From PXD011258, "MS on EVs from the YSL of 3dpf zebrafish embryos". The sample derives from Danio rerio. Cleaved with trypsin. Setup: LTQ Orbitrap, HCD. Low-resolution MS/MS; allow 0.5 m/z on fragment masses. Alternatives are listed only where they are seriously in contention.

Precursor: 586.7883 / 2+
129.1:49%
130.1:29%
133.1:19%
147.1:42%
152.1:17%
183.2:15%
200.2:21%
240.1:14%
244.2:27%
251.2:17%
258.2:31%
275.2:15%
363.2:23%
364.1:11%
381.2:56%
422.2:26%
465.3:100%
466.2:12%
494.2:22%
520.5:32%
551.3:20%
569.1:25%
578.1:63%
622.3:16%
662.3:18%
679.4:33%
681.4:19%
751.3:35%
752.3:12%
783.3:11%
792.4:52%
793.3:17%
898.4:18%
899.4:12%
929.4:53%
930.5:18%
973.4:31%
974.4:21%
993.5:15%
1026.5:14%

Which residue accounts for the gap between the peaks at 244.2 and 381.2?
Taking the difference yields 137.0, in agreement with histidine (H), residue mass 137.1.

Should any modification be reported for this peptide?
No, none.

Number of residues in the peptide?
9 residues.

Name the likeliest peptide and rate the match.
DQHLQEFQK [high, 99%]

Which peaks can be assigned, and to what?
147.1 y1 | 275.2 y2 | 422.2 y3 | 551.3 y4 | 679.4 y5 | 792.4 y6 | 929.4 y7 | 465.3 y7^2 | 244.2 b2 | 381.2 b3 | 494.2 b4 | 622.3 b5 | 751.3 b6 | 898.4 b7 | 1026.5 b8 | 129.1 y1-H2O | 662.3 y5-NH3 | 363.2 b3-H2O | 578.1 parent-H2O^2 | 752.3 b6 isotope | 793.3 y6 isotope | 899.4 b7 isotope | 930.5 y7 isotope

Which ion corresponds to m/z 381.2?
The signal at m/z 381.2 corresponds to b3, namely the first 3 residues (DQH), charge 1+.

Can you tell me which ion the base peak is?
The peak at m/z 465.3 is the ion y7^2, which here means the last 7 residues (HLQEFQK), charge 2+.

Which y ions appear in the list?
y1, y2, y3, y4, y5, y6 and y7.